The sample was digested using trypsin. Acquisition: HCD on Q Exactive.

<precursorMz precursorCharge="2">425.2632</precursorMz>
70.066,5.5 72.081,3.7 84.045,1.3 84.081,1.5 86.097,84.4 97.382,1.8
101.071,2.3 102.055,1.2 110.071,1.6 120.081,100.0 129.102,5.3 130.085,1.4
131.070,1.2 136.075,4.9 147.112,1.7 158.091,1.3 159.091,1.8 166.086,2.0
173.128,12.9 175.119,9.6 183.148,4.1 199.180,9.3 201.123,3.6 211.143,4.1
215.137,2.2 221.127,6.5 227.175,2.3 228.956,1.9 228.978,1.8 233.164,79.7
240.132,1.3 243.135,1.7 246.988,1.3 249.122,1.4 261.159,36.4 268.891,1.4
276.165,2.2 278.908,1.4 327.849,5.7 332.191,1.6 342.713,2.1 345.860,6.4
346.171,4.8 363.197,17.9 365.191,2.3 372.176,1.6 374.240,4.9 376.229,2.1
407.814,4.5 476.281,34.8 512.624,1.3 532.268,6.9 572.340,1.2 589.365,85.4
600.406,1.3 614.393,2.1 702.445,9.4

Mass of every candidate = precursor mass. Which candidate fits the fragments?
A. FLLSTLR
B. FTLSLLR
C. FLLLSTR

Best fit: C

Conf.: 0.99
Matched peaks:
| m/z | ion |
|---|---|
| 175.12 | y1 |
| 276.17 | y2 |
| 363.20 | y3 |
| 476.28 | y4 |
| 589.37 | y5 |
| 702.45 | y6 |
| 261.16 | b2 |
| 374.24 | b3 |
| 158.09 | y1-17 |
| 346.17 | y3-17 |
| 572.34 | y5-17 |
| 233.16 | a2 |
| 173.13 | internal LS-28 |
| 199.18 | internal LL-28 |
| 201.12 | internal LS |
| 227.18 | internal LL |
| 86.10 | imm. L/I |
| 120.08 | imm. F |